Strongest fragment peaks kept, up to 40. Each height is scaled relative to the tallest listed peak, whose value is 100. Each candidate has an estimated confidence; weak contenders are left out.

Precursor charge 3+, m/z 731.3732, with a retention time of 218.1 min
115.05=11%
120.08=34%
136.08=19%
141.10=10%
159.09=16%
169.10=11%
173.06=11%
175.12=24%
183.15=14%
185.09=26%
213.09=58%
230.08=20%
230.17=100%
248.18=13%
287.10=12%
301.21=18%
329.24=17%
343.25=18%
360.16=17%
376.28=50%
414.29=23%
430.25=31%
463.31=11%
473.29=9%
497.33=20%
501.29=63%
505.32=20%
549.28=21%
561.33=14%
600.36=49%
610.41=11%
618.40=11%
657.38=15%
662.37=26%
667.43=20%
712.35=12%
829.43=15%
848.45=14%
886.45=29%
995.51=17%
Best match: [+229.1629]-AEAVGGDGVPDFWLTC[+57.0215]LR
How sure: 99%
Theoretical neutral mass: 2191.0935 Da | Error: +2.0 ppm | Share of listed intensity explained: 68% | Backbone bonds with an ion: 12 of 17 | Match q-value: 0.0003 | Order taken from the database: G6-D7, V9-D11, T15-L17
Matched peaks: 115.05 [int. GG] | 120.08 [Imm-F] | 159.09 [Imm-W] | 173.06 [int. GD] | 175.12 [y1] | 185.09 [int. PD-CO] | 213.09 [int. PD] | 230.08 [int. GGD] | 230.17 [intact tag] | 287.10 [int. GGDG] | 301.21 [b1] | 360.16 [int. PDF] | 430.25 [b2] | 473.29 [a3] | 501.29 [b3] | 549.28 [y4] | 600.36 [b4] | 657.38 [b5] | 662.37 [y5] | 829.43 [b7] | 848.45 [y6] | 886.45 [b8] | 995.51 [y7]

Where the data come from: Organism of origin: Emiliania huxleyi. The peptides result from digestion with trypsin. Note that the data were acquired on Q Exactive HF with HCD fragmentation.